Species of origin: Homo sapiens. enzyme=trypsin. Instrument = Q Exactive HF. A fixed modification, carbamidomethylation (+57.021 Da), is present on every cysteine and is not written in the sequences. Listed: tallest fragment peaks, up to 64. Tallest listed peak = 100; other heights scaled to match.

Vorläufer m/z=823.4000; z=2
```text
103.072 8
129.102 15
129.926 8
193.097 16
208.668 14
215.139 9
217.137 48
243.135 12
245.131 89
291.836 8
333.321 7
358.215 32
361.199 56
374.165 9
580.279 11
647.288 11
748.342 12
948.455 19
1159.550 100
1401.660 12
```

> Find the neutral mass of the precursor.
Multiplying (m/z − 1.00728) by 2 gives a neutral mass of 1644.785 Da.

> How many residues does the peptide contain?
14 residues long.

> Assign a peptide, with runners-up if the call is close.
MLLEPNSITGNDWR
Match confidence: 0.90

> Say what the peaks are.
int. IT (215.139); a2 (217.137); int. LE (243.135); b2 (245.131); b3 (358.215); y2 (361.199); y10²⁺ (580.279); y5 (647.288); y6 (748.342); y8 (948.455); y10 (1159.550); y12 (1401.660)